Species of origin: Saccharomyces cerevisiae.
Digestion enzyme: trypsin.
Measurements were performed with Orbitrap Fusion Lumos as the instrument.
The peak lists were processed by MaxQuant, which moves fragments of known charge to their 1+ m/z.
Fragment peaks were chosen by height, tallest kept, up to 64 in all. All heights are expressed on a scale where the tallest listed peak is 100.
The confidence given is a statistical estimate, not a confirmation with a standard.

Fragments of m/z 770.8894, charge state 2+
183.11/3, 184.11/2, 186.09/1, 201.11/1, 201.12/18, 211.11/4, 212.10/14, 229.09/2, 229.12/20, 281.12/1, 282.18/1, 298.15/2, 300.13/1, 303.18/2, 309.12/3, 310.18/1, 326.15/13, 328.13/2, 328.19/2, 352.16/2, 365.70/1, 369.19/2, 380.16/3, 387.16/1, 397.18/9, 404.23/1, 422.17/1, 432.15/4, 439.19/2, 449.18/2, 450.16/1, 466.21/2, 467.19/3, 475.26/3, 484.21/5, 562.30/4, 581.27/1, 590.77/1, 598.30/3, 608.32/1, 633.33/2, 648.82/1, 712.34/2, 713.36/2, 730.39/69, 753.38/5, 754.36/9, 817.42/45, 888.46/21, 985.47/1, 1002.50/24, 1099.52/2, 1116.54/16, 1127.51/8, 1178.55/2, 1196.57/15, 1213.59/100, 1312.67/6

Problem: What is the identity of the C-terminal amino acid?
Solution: The residue is arginine (R).

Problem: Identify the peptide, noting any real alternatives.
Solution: EVVPNNASPASATGAR
Reliability: 99%
Competing matches: n/a

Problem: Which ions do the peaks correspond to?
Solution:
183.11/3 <unknown>, 184.11/2 <PN-CO internal>, 186.09/1 <NA internal>, 201.11/1 <unknown>, 201.12/18 <a(2)>, 211.11/4 <b(2)-H2O>, 212.10/14 <PN internal>, 229.09/2 <NN internal>, 229.12/20 <b(2)>, 281.12/1 <unknown>, 282.18/1 <unknown>, 298.15/2 <unknown>, 300.13/1 <NNA internal>, 303.18/2 <y(3)>, 309.12/3 <unknown>, 310.18/1 <b(3)-H2O>, 326.15/13 <PNN internal>, 328.13/2 <unknown>, 328.19/2 <b(3)>, 352.16/2 <unknown>, 365.70/1 <y(8)²⁺>, 369.19/2 <unknown>, 380.16/3 <unknown>, 387.16/1 <NNAS internal>, 397.18/9 <PNNA internal>, 404.23/1 <y(4)>, 422.17/1 <unknown>, 432.15/4 <unknown>, 439.19/2 <unknown>, 449.18/2 <unknown>, 450.16/1 <unknown>, 466.21/2 <unknown>, 467.19/3 <unknown>, 475.26/3 <y(5)>, 484.21/5 <PNNAS internal>, 562.30/4 <y(6)>, 581.27/1 <PNNASP internal>, 590.77/1 <unknown>, 598.30/3 <y(13)-H2O²⁺>, 608.32/1 <unknown>, 633.33/2 <y(7)>, 648.82/1 <unknown>, 712.34/2 <unknown>, 713.36/2 <y(8)-NH3>, 730.39/69 <y(8)>, 753.38/5 <unknown>, 754.36/9 <unknown>, 817.42/45 <y(9)>, 888.46/21 <y(10)>, 985.47/1 <y(11)-NH3>, 1002.50/24 <y(11)>, 1099.52/2 <y(12)-NH3>, 1116.54/16 <y(12)>, 1127.51/8 <unknown>, 1178.55/2 <unknown>, 1196.57/15 <y(13)-NH3>, 1213.59/100 <y(13)>, 1312.67/6 <y(14)>

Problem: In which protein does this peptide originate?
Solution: Suppressor of yeast profilin deletion (SYP1, P25623), residues 257 to 272.

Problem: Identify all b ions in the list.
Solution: b2 and b3.

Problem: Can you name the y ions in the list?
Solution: y3, y4, y5, y6, y7, y8, y9, y10, y11, y12, y13 and y14.